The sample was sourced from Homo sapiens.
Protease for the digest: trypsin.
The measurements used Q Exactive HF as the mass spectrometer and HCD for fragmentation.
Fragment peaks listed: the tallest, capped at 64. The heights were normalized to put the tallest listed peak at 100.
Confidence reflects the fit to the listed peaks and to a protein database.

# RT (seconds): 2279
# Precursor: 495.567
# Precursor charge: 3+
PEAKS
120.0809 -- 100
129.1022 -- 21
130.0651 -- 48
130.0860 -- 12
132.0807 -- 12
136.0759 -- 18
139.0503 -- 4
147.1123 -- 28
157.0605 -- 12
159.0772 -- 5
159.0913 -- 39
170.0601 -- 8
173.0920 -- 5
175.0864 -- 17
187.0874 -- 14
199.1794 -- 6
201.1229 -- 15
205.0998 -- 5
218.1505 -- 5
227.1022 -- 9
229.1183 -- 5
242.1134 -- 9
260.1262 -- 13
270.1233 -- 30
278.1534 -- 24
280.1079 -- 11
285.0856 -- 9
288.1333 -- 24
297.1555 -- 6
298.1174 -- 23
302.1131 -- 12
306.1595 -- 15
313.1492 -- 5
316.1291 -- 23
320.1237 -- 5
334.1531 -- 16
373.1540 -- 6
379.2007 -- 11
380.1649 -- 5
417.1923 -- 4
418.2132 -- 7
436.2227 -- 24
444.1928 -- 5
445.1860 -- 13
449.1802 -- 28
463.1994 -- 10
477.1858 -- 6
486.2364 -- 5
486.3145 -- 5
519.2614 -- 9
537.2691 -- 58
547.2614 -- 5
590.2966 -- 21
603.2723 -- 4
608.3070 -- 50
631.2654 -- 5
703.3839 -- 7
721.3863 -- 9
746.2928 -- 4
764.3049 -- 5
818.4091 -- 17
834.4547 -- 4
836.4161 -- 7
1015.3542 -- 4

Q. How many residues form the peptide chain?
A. 12 amino acid residues.

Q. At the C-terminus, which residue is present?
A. K (lysine).

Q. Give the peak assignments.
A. immonium F at 120.0809, y1-H2O at 129.1022, y1-NH3 at 130.0860, y1 at 147.1123, internal-TG at 159.0772, immonium W at 159.0913, internal-AT at 173.0920, internal-DL-CO at 201.1229, internal-DL at 229.1183, internal-TGT-H2O at 242.1134, internal-TGT at 260.1262, y2 at 278.1534, a2 at 288.1333, b2-H2O at 298.1174, internal-WD at 302.1131, internal-WF-CO at 306.1595, b2 at 316.1291, internal-WF at 334.1531, y3 at 379.2007, y4-H2O at 418.2132, y4 at 436.2227, b3-H2O at 445.1860, internal-FWD at 449.1802, b3 at 463.1994, internal-WDLA at 486.2364, y5-H2O at 519.2614, y5 at 537.2691, y6-H2O at 590.2966, y6 at 608.3070, b4-H2O at 631.2654, y7-H2O at 703.3839, y7 at 721.3863, b5-H2O at 746.2928, b5 at 764.3049, y8-H2O at 818.4091, y8 at 836.4161

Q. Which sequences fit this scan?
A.
* EWFWDLATGTMK	99%

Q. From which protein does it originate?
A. Hemopexin (HPX, P02790), residues 167 to 178.

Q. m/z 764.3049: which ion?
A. What appears at m/z 764.3049 is b5, namely the first 5 residues (EWFWD), charge 1+.

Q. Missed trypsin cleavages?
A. None.